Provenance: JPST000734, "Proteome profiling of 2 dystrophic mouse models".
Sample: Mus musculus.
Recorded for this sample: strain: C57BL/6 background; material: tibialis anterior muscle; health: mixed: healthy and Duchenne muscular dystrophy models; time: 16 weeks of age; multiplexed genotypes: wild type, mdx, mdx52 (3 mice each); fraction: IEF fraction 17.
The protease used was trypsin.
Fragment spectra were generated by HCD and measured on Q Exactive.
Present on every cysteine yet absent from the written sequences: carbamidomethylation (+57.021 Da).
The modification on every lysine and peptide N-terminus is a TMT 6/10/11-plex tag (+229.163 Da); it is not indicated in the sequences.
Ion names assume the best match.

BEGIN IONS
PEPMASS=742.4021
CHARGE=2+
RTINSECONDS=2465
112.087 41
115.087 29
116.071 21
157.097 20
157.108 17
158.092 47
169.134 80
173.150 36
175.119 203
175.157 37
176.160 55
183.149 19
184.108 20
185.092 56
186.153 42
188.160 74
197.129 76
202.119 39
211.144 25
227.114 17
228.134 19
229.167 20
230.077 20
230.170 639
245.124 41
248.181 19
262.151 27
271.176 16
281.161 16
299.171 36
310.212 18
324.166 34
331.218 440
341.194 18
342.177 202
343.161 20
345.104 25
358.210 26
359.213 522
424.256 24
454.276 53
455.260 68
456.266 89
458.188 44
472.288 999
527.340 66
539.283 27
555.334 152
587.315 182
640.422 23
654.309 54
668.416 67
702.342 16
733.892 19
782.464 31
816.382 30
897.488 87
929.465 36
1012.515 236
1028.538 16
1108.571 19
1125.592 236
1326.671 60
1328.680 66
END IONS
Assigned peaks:
y1: 175.119
y2: 262.151
y4: 472.288
y5: 587.315
y6: 702.342
y7: 816.382
y8: 929.465
y9: 1028.538
b1: 359.213
b2: 456.266
b3: 555.334
b4: 668.416
b5: 782.464
b6: 897.488
b7: 1012.515
b8: 1125.592
y1-H2O: 157.108
y1-NH3: 158.092
y2-NH3: 245.124
y3-H2O: 341.194
y3-NH3: 342.177
y4-H2O: 454.276
y4-NH3: 455.260
y6-NH3^2+: 343.161
b8-NH3: 1108.571
a1: 331.218
a3: 527.340
a4: 640.422
precursor-NH3^2+: 733.892
int PS-CO: 157.097
int PV-CO: 169.134
int LP-CO: 183.149
int PS: 185.092
int PV: 197.129
int LP: 211.144
int LN: 228.134
int ND: 230.077
int PVL: 310.212
int NDD: 345.104
int PVLN: 424.256
int LNDD: 458.188
int PVLND: 539.283
int PVLNDD: 654.309
immonium R-NH3: 112.087
whole tag: 230.170
Sequence: EPVLNDDLPSR [99%]
Modifications: only the fixed ones; Formula: C61[13C]4H107N16[15N]O22; Calculated mass: 1482.7881 Da; Precursor neutral mass: 1482.790 Da; Order not fixed by the main ion series: none